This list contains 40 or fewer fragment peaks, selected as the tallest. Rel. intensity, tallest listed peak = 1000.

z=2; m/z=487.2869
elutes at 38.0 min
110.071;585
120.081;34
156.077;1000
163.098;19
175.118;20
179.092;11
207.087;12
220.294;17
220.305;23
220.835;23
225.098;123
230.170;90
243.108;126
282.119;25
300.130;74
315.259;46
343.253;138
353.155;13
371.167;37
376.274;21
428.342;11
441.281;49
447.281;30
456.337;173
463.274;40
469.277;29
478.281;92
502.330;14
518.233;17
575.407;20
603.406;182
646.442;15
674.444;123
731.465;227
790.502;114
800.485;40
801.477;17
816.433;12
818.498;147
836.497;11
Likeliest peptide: [TMT6plex]-LLFAGSH [0.99]
Modified residues: a TMT 6/10/11-plex tag on the N-terminus
Calculated monoisotopic mass: 972.5596 Da
Precursor error: -0.3 ppm
Cleavages seen: 6 of 6
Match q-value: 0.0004
Termini: one end was not made by the enzyme
Fragment assignments: 110.071 = imm(H); 120.081 = imm(F); 156.077 = y1; 225.098 = y2-H2O; 230.170 = intact tag; 243.108 = y2; 282.119 = y3-H2O; 300.130 = y3; 315.259 = a1; 343.253 = b1; 353.155 = y4-H2O; 371.167 = y4; 428.342 = a2; 456.337 = b2; 478.281 = parent-H2O^2+; 518.233 = y5; 575.407 = a3; 603.406 = b3; 674.444 = b4; 731.465 = b5; 790.502 = a6; 800.485 = b6-H2O; 818.498 = b6

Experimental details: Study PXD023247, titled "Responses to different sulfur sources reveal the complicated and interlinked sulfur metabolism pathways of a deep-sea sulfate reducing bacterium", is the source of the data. Sample origin: Oceanidesulfovibrio marinus. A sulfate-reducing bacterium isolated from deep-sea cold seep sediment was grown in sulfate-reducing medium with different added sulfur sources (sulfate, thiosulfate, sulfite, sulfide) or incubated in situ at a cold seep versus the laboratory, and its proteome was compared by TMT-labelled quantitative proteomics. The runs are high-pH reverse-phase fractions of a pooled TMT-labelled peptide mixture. The sample: run type: fraction series; strain: CS1; material: cells. The sample was digested using trypsin. Instrument: Q Exactive Plus (fragmentation by HCD).